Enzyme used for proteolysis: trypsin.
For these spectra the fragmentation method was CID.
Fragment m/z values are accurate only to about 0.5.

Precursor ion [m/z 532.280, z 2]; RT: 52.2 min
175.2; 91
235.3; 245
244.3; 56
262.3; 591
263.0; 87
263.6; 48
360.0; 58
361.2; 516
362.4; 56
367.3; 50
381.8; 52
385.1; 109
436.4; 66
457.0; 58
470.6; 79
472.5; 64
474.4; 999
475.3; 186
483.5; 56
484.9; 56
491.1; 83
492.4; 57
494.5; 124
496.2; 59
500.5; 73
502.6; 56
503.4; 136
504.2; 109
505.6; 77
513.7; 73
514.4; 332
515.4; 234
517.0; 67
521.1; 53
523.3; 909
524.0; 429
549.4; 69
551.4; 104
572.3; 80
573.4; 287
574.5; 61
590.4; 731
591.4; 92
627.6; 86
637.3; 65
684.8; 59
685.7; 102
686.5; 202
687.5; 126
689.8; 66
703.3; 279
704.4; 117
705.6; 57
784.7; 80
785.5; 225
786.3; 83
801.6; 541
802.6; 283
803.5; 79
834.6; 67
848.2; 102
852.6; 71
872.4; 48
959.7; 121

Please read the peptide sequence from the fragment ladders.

The neutral mass calculated from the precursor m/z 532.280 and charge 2+ is 1062.545 Da.

y series | from C-terminus | start H2O + H+ (19.018):
y1 175.2: +156.2 = R
y2 262.3: +87.1 = S
y3 361.2: +98.9 = V
y4 474.4: +113.2 = L/I
y5 573.4: +99.0 = V
y6 687.5: +114.1 = N
y7 801.6: +114.1 = N
Subtracting the last y ion from MH+: 262.0 = maybe D + F, or D + M(+15.99), or M + M, or V + Y; order not shown

What the steps support is [262.0]NNVLVSR; they leave the rest open. I and L are not distinguished.

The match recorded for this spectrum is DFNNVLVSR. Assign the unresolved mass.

262.0 Da is DF, whose residues add up to 262.095.
The whole peptide comes to 1062.546 Da, against 1062.545 measured.

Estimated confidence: 99%
Fragment ions: y1 = 175.2; a2 = 235.3; y2-H2O = 244.3; y2 = 262.3; y3 = 361.2; y3 isotope = 362.4; y4 = 474.4; y4 isotope = 475.3; precursor-H2O++ = 523.3; b5-H2O = 572.3; y5 = 573.4; y5 isotope = 574.5; b5 = 590.4; b5 isotope = 591.4; y6 = 687.5; b7-NH3 = 785.5; b7-NH3 isotope = 786.3; y7 = 801.6; y7 isotope = 802.6; b8-NH3 = 872.4